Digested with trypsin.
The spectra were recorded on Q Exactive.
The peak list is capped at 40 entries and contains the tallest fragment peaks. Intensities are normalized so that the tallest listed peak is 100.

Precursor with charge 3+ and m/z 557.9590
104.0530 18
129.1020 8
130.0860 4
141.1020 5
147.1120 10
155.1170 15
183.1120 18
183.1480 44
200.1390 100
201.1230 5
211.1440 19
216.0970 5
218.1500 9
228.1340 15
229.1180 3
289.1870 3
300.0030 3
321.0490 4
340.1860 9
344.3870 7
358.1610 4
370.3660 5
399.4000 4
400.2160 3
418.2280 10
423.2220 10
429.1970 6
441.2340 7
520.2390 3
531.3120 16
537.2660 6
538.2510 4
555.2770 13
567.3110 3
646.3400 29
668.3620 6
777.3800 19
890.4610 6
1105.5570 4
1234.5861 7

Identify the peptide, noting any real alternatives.
NLPIETNIMDLEAAK [almost certain, 99%]

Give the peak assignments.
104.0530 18 Imm-M
129.1020 8 y1-H2O
130.0860 4 y1-NH3
141.1020 5 unassigned
147.1120 10 y1
155.1170 15 unassigned
183.1120 18 unassigned
183.1480 44 int. LP-CO
200.1390 100 a2
201.1230 5 y2-NH3
211.1440 19 int. LP
216.0970 5 int. TN
218.1500 9 y2
228.1340 15 b2
229.1180 3 int. DL
289.1870 3 y3
300.0030 3 unassigned
321.0490 4 unassigned
340.1860 9 int. PIE
344.3870 7 unassigned
358.1610 4 int. DLE
370.3660 5 unassigned
399.4000 4 unassigned
400.2160 3 y4-H2O
418.2280 10 y4
423.2220 10 unassigned
429.1970 6 int. DLEA
441.2340 7 int. PIET
520.2390 3 unassigned
531.3120 16 y5
537.2660 6 unassigned
538.2510 4 unassigned
555.2770 13 int. PIETN
567.3110 3 b5
646.3400 29 y6
668.3620 6 b6
777.3800 19 y7
890.4610 6 y8
1105.5570 4 y10
1234.5861 7 y11

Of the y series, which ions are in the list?
y1, y2, y3, y4, y5, y6, y7, y8, y10 and y11.

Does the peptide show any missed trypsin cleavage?
It has none.

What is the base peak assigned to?
Ion a2 is the peak at m/z 200.1390: the first 2 residues (NL), charge 1+, minus CO.